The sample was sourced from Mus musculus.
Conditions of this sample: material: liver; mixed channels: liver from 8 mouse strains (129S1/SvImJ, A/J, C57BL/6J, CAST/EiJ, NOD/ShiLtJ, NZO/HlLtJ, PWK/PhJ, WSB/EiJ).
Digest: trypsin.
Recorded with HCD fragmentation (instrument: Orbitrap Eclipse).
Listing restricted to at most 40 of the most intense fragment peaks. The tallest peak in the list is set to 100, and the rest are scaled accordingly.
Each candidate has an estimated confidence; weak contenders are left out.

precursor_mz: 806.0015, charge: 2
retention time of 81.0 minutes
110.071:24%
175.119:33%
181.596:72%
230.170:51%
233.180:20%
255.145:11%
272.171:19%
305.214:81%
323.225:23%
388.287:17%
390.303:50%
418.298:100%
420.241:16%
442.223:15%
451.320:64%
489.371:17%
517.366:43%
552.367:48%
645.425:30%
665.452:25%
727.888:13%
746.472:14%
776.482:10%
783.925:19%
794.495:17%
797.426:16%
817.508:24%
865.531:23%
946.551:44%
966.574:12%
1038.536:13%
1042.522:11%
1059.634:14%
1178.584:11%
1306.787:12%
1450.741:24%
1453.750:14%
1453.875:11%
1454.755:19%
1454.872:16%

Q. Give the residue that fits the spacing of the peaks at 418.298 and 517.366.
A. That is a gap of 99.068, so it matches valine (V) (residue mass 99.068).

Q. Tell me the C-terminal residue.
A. Lysine [K].

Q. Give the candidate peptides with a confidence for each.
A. [TMTpro]-LVQTAELTK[TMTpro], probability 99%

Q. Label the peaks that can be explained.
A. 451.320 y1 +K[TMTpro], 552.367 y2 +T, 665.452 y3 +L, 794.495 y4 +E, 865.531 y5 +A, 966.574 y6 +T, 418.298 b1 +[TMTpro]-L, 517.366 b2 +V, 645.425 b3 +Q, 746.472 b4 +T, 817.508 b5 +A, 946.551 b6 +E, 1059.634 b7 +L, 776.482 y4-H2O, 390.303 a1, 489.371 a2, 305.214 cleaved tag

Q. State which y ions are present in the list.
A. y1, y2, y3, y4, y5 and y6.

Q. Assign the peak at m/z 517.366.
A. m/z 517.366 is labelled b2, which refers to the first 2 residues (LV), charge 1+.